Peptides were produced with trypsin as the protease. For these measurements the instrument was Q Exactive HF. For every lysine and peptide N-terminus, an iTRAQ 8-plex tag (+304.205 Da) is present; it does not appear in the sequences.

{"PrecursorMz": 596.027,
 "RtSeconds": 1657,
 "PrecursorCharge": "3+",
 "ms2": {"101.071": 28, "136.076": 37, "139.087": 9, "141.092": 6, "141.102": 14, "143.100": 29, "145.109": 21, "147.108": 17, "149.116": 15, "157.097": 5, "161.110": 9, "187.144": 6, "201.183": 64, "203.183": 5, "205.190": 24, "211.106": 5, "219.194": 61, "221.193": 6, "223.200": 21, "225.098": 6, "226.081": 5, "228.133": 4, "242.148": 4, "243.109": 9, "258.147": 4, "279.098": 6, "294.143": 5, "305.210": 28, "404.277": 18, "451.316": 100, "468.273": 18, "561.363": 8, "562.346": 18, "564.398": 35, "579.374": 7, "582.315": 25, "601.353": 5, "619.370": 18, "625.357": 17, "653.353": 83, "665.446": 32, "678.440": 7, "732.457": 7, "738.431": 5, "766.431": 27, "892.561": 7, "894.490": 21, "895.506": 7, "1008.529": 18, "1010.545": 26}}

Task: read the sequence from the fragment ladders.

Converting the precursor at m/z 596.027 (3+) to neutral mass gives 1785.059 Da.

Beginning at water plus a proton (19.018), read the y ions from the C-terminus:
y1 451.316: +432.298 = K(+304.21)
y2 564.398: +113.082 = L/I
y3 665.446: +101.048 = T
y5 892.561: +227.115 = a gap, perhaps L/I + N, or Q + V
From the last y ion to the whole peptide (MH+): 893.51 = a gap, not read here

In the b series, reading runs from the N-terminus and begins at a proton (1.007):
b1 468.273: +467.266 = Y with the terminal +304.21
b ion 582.315: +114.042 = tentatively N, or G + G
b ion 653.353: +71.038 = A
b ion 766.431: +113.078 = L/I
b ion 894.490: +128.059 = Q
b ion 1008.529: +114.039 = N

Across the two ladders, b 1008.529 to the complement of y 665.446: 113.10 = L/I

Partial sequence: Y<114.042>ALQNLTLK. L stands for leucine or isoleucine, which have the same mass.

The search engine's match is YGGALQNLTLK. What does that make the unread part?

Gap 114.042 -> GG (114.043)
Whole peptide: calculated 1785.061 Da, measured 1785.059.

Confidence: firm
Identified fragments:
  101.071 imm(Q)
  136.076 imm(Y)
  228.133 internal NL
  242.148 internal LQ
  243.109 internal QN
  305.210 cleaved tag
  451.316 y1
  468.273 b1
  564.398 y2
  582.315 b3
  625.357 a4
  653.353 b4
  665.446 y3
  766.431 b5
  892.561 y5
  894.490 b6
  1008.529 b7